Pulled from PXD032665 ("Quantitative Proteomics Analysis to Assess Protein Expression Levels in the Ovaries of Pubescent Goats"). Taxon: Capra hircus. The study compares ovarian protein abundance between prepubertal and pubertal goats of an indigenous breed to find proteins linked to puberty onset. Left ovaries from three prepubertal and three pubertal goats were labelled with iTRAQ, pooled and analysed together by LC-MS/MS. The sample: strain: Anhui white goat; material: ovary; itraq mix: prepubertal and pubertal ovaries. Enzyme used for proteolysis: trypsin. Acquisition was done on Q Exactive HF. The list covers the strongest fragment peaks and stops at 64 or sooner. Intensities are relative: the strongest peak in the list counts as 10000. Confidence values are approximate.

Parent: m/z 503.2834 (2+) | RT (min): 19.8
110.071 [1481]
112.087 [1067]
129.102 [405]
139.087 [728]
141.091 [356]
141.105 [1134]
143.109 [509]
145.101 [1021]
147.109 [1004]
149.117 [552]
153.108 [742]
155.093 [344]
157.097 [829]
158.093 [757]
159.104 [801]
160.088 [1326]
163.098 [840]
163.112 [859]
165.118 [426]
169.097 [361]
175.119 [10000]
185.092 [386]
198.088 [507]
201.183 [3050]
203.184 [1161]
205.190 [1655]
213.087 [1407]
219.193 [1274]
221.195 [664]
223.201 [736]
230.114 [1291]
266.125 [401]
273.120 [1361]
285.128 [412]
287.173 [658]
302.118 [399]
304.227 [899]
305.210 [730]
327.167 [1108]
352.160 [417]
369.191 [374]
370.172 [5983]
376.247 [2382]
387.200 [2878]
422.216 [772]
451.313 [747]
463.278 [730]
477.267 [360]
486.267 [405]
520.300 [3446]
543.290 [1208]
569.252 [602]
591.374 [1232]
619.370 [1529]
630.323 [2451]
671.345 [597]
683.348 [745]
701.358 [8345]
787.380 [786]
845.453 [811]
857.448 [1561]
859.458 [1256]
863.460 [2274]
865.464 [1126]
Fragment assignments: 175.119 [y1]; 387.200 [y3]; 486.267 [y4]; 543.290 [y5]; 630.323 [y6]; 376.247 [b1]; 463.278 [b2]; 520.300 [b3]; 619.370 [b4]; 158.093 [y1-NH3]; 273.120 [y2-NH3]; 369.191 [y3-H2O]; 370.172 [y3-NH3]; 591.374 [a4]; 112.087 [imm. R-NH3]
Candidate: (itraq8)-ASGVPDR, probability 95%
Share of listed intensity explained: 41%
Measured neutral mass: 1004.552 Da